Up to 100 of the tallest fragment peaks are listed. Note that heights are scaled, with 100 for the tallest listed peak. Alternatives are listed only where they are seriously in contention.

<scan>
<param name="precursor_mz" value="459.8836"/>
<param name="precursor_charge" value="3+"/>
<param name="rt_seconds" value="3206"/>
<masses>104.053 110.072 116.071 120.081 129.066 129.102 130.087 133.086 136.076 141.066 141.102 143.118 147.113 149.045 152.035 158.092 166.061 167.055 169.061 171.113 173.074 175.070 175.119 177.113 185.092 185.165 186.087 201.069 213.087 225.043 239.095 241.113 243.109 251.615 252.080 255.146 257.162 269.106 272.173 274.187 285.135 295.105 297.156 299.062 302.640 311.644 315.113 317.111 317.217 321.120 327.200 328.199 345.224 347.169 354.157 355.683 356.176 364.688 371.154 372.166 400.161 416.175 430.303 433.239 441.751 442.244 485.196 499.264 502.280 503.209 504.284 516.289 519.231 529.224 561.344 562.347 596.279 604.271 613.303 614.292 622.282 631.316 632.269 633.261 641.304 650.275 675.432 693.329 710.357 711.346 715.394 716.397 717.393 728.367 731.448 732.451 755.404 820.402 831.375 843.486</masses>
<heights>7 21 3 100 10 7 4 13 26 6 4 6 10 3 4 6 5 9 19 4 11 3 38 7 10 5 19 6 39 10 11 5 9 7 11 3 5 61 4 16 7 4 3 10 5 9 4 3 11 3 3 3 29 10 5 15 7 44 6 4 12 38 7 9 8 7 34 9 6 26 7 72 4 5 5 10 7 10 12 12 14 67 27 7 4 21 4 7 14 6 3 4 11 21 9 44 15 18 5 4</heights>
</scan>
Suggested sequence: MHFSFPDGNAVR
Est. probability: 0.99
Lower-ranked matches: none
Modified residues: none
Formula: C61H88N18O17S
Share of listed intensity explained: 61%
Bonds covered: 9 of 11
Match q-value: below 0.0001
Protein match: Glycosyl transferase, WecB/TagA/CpsF family (Pden_0834, A1B0A2)
Species: Paracoccus denitrificans
Order not fixed by the main ion series: M1-H2, G8-N9
Peak identities: [(175.119, "y1"), (274.187, "y2"), (345.224, "y3"), (516.289, "y5"), (631.316, "y6"), (728.367, "y7"), (364.688, "y7^2+"), (269.106, "b2"), (416.175, "b3"), (503.209, "b4"), (650.275, "b5"), (158.092, "y1-17"), (257.162, "y2-17"), (328.199, "y3-17"), (442.244, "y4-17"), (499.264, "y5-17"), (613.303, "y6-18"), (614.292, "y6-17"), (710.357, "y7-18"), (711.346, "y7-17"), (355.683, "y7-18^2+"), (356.176, "y7-17^2+"), (485.196, "b4-18"), (632.269, "b5-18"), (241.113, "a2"), (622.282, "a5"), (143.118, "int AV-28"), (171.113, "int AV"), (185.092, "int PD-28"), (213.087, "int PD"), (285.135, "int HF"), (354.157, "int HFS-18"), (372.166, "int HFS"), (519.231, "int HFSF"), (104.053, "immonium M"), (110.072, "immonium H"), (120.081, "immonium F")]
Likely co-fragmented peptide: GQGLMLGLK, 2+, precursor 458.77. Ions: y1 147.113, b2 186.087, b3 243.109, y3 317.217, y4 430.303, y5 561.344, y7 731.448

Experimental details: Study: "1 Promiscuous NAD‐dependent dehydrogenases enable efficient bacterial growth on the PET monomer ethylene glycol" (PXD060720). Organism of origin: Paracoccus denitrificans SD1. The sample: material: cells. Protease used: trypsin. Instrument used: Orbitrap Exploris 480. Fragmentation used: HCD.